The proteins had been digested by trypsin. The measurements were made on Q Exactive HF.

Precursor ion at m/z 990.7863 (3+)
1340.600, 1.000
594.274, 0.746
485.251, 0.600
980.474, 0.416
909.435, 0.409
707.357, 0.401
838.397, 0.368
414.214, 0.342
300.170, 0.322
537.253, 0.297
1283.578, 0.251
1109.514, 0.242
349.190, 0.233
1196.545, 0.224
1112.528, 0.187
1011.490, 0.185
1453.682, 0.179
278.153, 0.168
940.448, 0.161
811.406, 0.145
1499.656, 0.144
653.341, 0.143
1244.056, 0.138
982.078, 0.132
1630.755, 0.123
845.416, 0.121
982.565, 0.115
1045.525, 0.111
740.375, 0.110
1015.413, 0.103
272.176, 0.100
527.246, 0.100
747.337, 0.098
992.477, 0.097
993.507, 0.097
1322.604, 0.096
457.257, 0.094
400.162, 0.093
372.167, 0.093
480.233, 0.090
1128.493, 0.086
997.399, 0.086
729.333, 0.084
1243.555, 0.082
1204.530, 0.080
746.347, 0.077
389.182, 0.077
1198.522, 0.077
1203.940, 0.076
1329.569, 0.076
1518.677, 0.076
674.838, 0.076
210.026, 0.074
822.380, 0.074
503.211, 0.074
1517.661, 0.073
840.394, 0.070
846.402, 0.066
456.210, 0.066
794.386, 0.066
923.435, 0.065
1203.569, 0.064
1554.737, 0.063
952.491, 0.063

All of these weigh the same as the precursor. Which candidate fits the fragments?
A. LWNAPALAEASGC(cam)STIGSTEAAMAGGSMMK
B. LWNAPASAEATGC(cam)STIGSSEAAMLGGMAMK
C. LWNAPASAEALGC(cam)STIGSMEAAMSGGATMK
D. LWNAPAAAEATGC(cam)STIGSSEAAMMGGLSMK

B = LWNAPASAEATGC(cam)STIGSSEAAMLGGMAMK. b and y ions matched in the spectrum: 6 for A, 27 for B, 11 for C and 6 for D.

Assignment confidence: high
Fragment matches: 278.153 is y(2) | 349.190 is y(3) | 480.233 is y(4) | 537.253 is y(5) | 594.274 is y(6) | 707.357 is y(7) | 838.397 is y(8) | 909.435 is y(9) | 980.474 is y(10) | 1109.514 is y(11) | 1196.545 is y(12) | 1283.578 is y(13) | 1340.600 is y(14) | 1453.682 is y(15) | 1554.737 is y(16) | 1243.555 is y(26)++ | 300.170 is b(2) | 414.214 is b(3) | 485.251 is b(4) | 653.341 is b(6) | 740.375 is b(7) | 811.406 is b(8) | 940.448 is b(9) | 1011.490 is b(10) | 1112.528 is b(11) | 1517.661 is b(15) | 1630.755 is b(16) | 794.386 is b(8)-NH3 | 1499.656 is b(15)-H2O | 272.176 is a(2) | 457.257 is a(4) | 372.167 is internal-WNA | 456.210 is internal-PASAE | 527.246 is internal-PASAEA | 1244.056 is y(26)++ isotope | 1518.677 is b(15) isotope